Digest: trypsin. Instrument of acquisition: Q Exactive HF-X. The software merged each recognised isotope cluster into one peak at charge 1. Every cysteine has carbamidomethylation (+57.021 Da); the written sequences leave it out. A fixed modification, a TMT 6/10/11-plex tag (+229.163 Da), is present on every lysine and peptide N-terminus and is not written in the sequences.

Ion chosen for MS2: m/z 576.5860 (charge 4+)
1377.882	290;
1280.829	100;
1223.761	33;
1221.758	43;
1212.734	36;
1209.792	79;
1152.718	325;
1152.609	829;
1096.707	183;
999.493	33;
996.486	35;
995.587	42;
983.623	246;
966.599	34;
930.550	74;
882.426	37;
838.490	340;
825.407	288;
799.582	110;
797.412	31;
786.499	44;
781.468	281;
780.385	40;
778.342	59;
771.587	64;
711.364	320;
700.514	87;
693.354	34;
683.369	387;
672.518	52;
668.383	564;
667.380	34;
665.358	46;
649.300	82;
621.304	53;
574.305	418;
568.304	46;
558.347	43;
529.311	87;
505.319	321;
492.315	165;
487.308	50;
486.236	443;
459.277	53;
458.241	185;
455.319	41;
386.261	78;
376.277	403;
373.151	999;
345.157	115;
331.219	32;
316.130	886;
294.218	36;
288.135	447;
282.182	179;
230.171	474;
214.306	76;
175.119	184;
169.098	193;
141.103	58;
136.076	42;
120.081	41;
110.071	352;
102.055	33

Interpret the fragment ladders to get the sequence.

The precursor at m/z 576.5860, charge 4+, has a neutral mass of 2302.315 Da.

Take water plus a proton (19.018) as the start and read the y series from the C-terminus:
y1 175.119: +156.101 = R
y? 529.311: +354.192 = an unread stretch
y? 983.623: +454.312 = a mass that would fit K(+229.16) + P
y? 1096.707: +113.084 = L/I
y? 1209.792: +113.085 = L/I
y? 1280.829: +71.037 = A
y? 1377.882: +97.053 = P
From the final y ion to the whole peptide (MH+): 925.44 = an unread stretch

From the N-terminus, the b series, with one proton (1.007) as its origin:
b1 331.219: +330.212 = T with the terminal +229.16
b2 459.277: +128.058 = Q
b3 574.305: +115.028 = D
b4 711.364: +137.059 = H
b5 825.407: +114.043 = N

Given the precursor mass, the b ion at 825.407 and the y ion at 1377.882 break bonds that are 101.04 apart: T

Reading, N- to C-terminus: TQDHNTPALL[gap 454.312][gap 354.192]R (unresolved stretches are given as masses). L is written for L/I.

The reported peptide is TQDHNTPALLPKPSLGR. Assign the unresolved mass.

- PK[TMT6plex]: calculated 454.311, observed 454.312
- PSLG: calculated 354.190, observed 354.192
Calculated mass 2302.316 Da; observed 2302.315 Da.

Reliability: 99%
Fragment assignments: H immonium = 110.071; y1 = 175.119; tag ion = 230.171; internal-PAL = 282.182; b1 = 331.219; b2 = 459.277; y7²⁺ = 492.315; y5 = 529.311; b3 = 574.305; a4 = 683.369; b4-H2O = 693.354; b4 = 711.364; a5 = 797.412; b5 = 825.407; y7-NH3 = 966.599; y7 = 983.623; y8 = 1096.707; y9 = 1209.792; y10 = 1280.829; y11 = 1377.882